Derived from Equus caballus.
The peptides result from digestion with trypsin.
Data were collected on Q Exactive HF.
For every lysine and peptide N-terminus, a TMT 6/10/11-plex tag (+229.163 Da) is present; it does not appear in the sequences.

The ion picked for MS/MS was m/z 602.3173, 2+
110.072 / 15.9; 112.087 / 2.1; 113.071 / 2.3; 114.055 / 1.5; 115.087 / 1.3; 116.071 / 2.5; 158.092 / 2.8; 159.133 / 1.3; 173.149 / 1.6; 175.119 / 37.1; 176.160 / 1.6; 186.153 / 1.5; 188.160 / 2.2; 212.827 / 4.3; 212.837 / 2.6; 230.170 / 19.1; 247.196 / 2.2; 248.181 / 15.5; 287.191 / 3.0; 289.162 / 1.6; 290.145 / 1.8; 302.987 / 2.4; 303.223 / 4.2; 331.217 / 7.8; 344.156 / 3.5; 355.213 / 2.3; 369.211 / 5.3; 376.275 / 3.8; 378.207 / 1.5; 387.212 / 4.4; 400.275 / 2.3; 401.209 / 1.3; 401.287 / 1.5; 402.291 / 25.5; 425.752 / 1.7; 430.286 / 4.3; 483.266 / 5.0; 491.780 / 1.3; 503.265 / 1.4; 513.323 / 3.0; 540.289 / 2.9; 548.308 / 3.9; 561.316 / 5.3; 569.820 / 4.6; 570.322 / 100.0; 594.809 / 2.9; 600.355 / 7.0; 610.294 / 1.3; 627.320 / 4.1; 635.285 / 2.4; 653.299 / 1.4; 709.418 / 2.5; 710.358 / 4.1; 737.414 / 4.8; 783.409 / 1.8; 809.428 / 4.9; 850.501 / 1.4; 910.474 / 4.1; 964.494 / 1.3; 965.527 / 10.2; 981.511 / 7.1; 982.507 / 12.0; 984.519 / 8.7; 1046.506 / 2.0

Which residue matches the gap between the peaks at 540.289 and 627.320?
For a gap of 87.031, the match is serine (S), with residue mass 87.032.

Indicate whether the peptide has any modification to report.
Yes, modified as follows: oxidation on M3.

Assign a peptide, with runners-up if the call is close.
TVM[Oxidation]SHLDR
Estimated confidence: firm, 99%

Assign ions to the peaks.
570.322 prec-CH4SO++; 175.119 y1+; 402.291 a2+; 230.170 cleaved tag; 110.072 imm H; 965.527 b7-CH4SO+; 331.217 b1+; 600.355 b4-CH4SO+; 809.428 y7-CH4SO+; 737.414 b5-CH4SO+; 430.286 b2+; 303.223 a1+; 710.358 y6-CH4SO+; 627.320 y5+; 513.323 b3-CH4SO+; 540.289 y4+; 158.092 y1-NH3+; 112.087 imm R-NH3; 290.145 y2+; 850.501 b6-CH4SO+; 401.209 b5++; 610.294 y5-NH3+

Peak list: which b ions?
b1, b2 and b5.

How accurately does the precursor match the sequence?
Calc. m/z 602.3213, error -6.6 ppm.